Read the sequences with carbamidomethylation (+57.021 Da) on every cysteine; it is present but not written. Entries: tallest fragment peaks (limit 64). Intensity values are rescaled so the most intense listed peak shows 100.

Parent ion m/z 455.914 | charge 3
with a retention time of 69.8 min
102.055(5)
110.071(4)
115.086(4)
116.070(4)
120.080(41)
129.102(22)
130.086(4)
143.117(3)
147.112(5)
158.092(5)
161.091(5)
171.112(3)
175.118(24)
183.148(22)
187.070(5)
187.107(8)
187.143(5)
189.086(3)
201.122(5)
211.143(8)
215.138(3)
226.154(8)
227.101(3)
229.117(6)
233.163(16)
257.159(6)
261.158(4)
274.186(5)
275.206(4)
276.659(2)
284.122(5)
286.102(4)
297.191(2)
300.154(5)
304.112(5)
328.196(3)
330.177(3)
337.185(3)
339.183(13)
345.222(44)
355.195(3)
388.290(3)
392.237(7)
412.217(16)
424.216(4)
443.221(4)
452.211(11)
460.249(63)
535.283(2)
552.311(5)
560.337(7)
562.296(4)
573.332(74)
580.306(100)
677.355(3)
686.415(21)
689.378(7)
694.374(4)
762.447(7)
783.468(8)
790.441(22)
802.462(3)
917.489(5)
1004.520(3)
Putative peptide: FLTSDIEGDIKK [highly likely, 90%]
Molecular formula: C61H100N14O21
Calculated mass: 1364.7187 Da
Backbone bonds with an ion: 9 of 11
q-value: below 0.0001
Order not fixed by the main ion series: F1-L2, G8-D9
Assigned peaks:
102.055(5) imm E
110.071(4) n/a
115.086(4) n/a
116.070(4) n/a
120.080(41) imm F
129.102(22) y(1)-H2O
130.086(4) y(1)-NH3
143.117(3) n/a
147.112(5) y(1)
158.092(5) n/a
161.091(5) n/a
171.112(3) n/a
175.118(24) n/a
183.148(22) n/a
187.070(5) n/a
187.107(8) n/a
187.143(5) n/a
189.086(3) n/a
201.122(5) n/a
211.143(8) n/a
215.138(3) n/a
226.154(8) n/a
227.101(3) n/a
229.117(6) n/a
233.163(16) a(2)
257.159(6) n/a
261.158(4) b(2)
274.186(5) n/a
275.206(4) y(2)
276.659(2) n/a
284.122(5) n/a
286.102(4) n/a
297.191(2) n/a
300.154(5) n/a
304.112(5) n/a
328.196(3) n/a
330.177(3) n/a
337.185(3) n/a
339.183(13) n/a
345.222(44) n/a
355.195(3) n/a
388.290(3) y(3)
392.237(7) n/a
412.217(16) n/a
424.216(4) n/a
443.221(4) n/a
452.211(11) n/a
460.249(63) n/a
535.283(2) n/a
552.311(5) n/a
560.337(7) y(5)
562.296(4) n/a
573.332(74) n/a
580.306(100) n/a
677.355(3) n/a
686.415(21) n/a
689.378(7) y(6)
694.374(4) n/a
762.447(7) n/a
783.468(8) n/a
790.441(22) n/a
802.462(3) y(7)
917.489(5) y(8)
1004.520(3) y(9)
Probable second peptide in the scan: KPEGPAPIIDAVR, charge 3, m/z 454.93; its peaks: y(1) 175.118, b(2) 226.154, y(2) 274.186, y(3) 345.222, b(3) 355.195, b(4) 412.217, y(4) 460.249, y(5) 573.332, b(6) 580.306, b(7) 677.355, y(6) 686.415, y(7) 783.468, b(8) 790.441

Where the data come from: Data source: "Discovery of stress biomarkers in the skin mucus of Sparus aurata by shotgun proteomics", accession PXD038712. Species: Sparus aurata. Sample details: material: skin mucus; treatment: repeated net-handling. Protease used: trypsin. MS/MS acquired on Q Exactive.